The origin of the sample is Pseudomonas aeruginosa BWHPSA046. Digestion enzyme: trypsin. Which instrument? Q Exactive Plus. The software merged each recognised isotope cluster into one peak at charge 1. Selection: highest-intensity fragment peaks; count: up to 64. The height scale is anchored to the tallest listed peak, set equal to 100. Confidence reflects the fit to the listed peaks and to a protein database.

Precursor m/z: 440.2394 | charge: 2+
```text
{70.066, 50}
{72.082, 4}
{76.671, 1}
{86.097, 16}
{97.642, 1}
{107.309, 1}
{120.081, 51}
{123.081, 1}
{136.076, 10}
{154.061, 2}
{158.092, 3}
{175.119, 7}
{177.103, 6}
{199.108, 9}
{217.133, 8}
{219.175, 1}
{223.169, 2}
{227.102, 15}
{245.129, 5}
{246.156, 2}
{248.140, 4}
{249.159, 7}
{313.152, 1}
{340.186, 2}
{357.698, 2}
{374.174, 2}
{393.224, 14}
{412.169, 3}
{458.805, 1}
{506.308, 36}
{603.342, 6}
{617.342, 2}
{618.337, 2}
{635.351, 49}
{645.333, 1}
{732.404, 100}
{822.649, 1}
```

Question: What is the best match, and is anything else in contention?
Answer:
- FPELFAR: 0.99

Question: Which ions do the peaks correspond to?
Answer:
| m/z | ion |
|---|---|
| 70.066 | imm(P) |
| 86.097 | imm(L/I) |
| 120.081 | imm(F) |
| 158.092 | y1-NH3 |
| 175.119 | y1 |
| 199.108 | int(PE-CO) |
| 217.133 | a2 |
| 227.102 | int(PE) |
| 245.129 | b2 |
| 246.156 | y2 |
| 340.186 | int(PEL) |
| 357.698 | y6-H2O^2+ |
| 374.174 | b3 |
| 393.224 | y3 |
| 506.308 | y4 |
| 617.342 | y5-H2O |
| 635.351 | y5 |
| 732.404 | y6 |

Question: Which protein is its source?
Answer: Xylulose kinase (mtlY, Q9I1D5), residues 154 to 160.